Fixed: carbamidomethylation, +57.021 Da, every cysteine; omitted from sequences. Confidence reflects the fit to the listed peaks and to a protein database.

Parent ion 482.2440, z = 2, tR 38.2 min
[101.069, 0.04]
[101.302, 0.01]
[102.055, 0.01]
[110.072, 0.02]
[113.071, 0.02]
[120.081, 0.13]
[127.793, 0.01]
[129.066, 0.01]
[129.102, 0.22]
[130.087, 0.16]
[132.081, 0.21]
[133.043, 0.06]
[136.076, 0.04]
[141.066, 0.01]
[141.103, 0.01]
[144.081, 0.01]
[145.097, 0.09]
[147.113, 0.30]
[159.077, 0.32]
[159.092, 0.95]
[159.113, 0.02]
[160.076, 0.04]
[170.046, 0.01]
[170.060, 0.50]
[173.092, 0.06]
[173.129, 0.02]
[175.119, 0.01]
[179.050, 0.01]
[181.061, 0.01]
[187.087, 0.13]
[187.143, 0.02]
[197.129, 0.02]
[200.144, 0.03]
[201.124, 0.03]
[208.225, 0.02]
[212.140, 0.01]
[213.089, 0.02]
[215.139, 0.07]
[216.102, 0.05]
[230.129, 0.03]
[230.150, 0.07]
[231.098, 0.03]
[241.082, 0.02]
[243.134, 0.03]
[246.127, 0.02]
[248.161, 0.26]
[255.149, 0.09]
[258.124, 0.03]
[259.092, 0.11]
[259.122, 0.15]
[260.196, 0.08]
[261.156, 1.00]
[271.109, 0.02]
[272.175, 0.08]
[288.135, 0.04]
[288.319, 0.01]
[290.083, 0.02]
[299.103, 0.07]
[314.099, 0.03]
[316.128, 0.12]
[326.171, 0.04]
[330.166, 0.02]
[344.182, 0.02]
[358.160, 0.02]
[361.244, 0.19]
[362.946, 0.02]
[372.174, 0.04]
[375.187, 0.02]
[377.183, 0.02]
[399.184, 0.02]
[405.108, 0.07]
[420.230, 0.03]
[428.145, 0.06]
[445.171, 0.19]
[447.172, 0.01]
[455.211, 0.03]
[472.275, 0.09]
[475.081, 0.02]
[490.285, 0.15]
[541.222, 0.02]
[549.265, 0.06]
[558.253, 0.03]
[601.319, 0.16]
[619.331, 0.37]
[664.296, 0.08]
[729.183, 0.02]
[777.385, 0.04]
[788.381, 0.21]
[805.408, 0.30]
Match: SAWEELTK, probability 99%
Modifications: none | Elemental formula: C43H66N10O15 | Monoisotopic mass: 962.4709 Da | Bonds covered: 6 of 7 | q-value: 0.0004
What each peak is: Imm-E at 102.055 | y1-H2O at 129.102 | y1-NH3 at 130.087 | b2-H2O at 141.066 | y1 at 147.113 | b2 at 159.077 | Imm-W at 159.092 | int LT-CO at 187.143 | int LT-H2O at 197.129 | int LT at 215.139 | int AW-CO at 230.129 | y2-H2O at 230.150 | int EE-CO at 231.098 | int EE-H2O at 241.082 | int EL at 243.134 | y2 at 248.161 | int AW at 258.124 | int EE at 259.092 | int WE-CO at 288.135 | int WE at 316.128 | int ELT-H2O at 326.171 | int ELT at 344.182 | y3 at 361.244 | int EEL at 372.174 | int WEE at 445.171 | y4-H2O at 472.275 | y4 at 490.285 | int WEEL at 558.253 | y5-H2O at 601.319 | y5 at 619.331 | y6-NH3 at 788.381 | y6 at 805.408

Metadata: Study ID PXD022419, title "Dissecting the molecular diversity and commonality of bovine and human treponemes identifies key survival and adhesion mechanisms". Sample conditions: organism: Treponema pedis; material: cell pellet. The digesting enzyme was trypsin. The mass spectrometer was Q Exactive.